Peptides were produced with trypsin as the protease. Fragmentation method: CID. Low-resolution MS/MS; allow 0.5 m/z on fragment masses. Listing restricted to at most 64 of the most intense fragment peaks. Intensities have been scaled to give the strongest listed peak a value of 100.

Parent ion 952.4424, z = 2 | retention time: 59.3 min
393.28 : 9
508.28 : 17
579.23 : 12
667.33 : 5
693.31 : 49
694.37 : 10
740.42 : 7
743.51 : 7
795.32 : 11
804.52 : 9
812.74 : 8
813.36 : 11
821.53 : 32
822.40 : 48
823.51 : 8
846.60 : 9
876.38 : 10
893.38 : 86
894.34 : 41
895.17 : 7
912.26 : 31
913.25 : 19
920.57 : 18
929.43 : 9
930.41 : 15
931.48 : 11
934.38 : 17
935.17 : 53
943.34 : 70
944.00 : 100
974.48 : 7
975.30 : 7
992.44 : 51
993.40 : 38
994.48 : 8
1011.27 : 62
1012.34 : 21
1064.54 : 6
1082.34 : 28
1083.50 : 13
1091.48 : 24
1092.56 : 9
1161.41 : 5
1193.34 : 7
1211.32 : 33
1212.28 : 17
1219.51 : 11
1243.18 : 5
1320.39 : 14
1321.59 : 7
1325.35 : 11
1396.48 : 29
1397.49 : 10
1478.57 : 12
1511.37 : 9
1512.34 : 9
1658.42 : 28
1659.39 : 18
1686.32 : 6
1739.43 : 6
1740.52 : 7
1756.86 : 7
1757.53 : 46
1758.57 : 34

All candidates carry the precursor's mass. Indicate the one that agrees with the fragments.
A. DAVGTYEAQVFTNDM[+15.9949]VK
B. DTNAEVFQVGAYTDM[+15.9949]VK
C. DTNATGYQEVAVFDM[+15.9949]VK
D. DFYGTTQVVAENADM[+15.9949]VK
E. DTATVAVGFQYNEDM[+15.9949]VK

The answer is D.

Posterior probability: 0.99
Peak identities:
* 393.28 = y3
* 508.28 = y4
* 579.23 = y5
* 667.33 = b6-H2O
* 693.31 = y6
* 694.37 = y6 iso1
* 795.32 = b7-H2O
* 813.36 = b7
* 821.53 = y15++
* 822.40 = y7
* 823.51 = y7 iso1
* 876.38 = y8-NH3
* 893.38 = y8
* 894.34 = y8 iso1
* 912.26 = b8
* 913.25 = b8 iso1
* 943.34 = prec-H2O++
* 974.48 = y9-H2O
* 975.30 = y9-NH3
* 992.44 = y9
* 993.40 = y9 iso1
* 1011.27 = b9
* 1012.34 = b9 iso1
* 1064.54 = b10-H2O
* 1082.34 = b10
* 1083.50 = b10 iso1
* 1091.48 = y10
* 1092.56 = y10 iso1
* 1193.34 = b11-H2O
* 1211.32 = b11
* 1212.28 = b11 iso1
* 1219.51 = y11
* 1320.39 = y12
* 1325.35 = b12
* 1396.48 = b13
* 1397.49 = b13 iso1
* 1478.57 = y14
* 1511.37 = b14
* 1512.34 = b14 iso1
* 1658.42 = b15
* 1659.39 = b15 iso1
* 1739.43 = b16-H2O
* 1757.53 = b16
* 1758.57 = b16 iso1